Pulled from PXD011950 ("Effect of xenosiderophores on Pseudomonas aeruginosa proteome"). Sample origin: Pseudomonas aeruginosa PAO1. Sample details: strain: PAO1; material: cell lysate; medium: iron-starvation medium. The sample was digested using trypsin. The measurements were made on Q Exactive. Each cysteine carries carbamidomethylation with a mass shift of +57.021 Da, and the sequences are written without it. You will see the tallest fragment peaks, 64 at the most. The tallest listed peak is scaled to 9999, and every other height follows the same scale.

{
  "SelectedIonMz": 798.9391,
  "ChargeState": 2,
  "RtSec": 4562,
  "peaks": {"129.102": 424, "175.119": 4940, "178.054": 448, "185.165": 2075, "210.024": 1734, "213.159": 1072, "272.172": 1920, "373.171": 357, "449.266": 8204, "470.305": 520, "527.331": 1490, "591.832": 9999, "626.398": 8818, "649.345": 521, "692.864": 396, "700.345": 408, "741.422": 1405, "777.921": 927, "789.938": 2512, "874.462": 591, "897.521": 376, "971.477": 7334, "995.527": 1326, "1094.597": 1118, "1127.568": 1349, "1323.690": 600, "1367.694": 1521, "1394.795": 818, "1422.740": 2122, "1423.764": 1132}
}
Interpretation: VISDAVDRDVGPVVR 0.99
Modified residues: none
Precursor mass error: +0.3 ppm
Matched intensity: 85%
Bonds covered: 10 of 14
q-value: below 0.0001
Taxon: Pseudomonas aeruginosa
Observed mass: 1595.864 Da
Stretches of unproven order: V1-I2, A5-D7, P12-V13
What each peak is: 591.832 -> y11^2; 626.398 -> y6; 449.266 -> y8^2; 971.477 -> b9; 175.119 -> y1; 789.938 -> precursor-H2O^2; 185.165 -> a2; 1367.694 -> y13-NH3; 527.331 -> y5; 741.422 -> y7; 1127.568 -> b11; 995.527 -> y9-NH3; 1094.597 -> y10-NH3; 213.159 -> b2; 1323.690 -> b13; 649.345 -> y12^2; 470.305 -> y4; 700.345 -> b7; 692.864 -> y13^2; 897.521 -> y8; 373.171 -> int. SDAV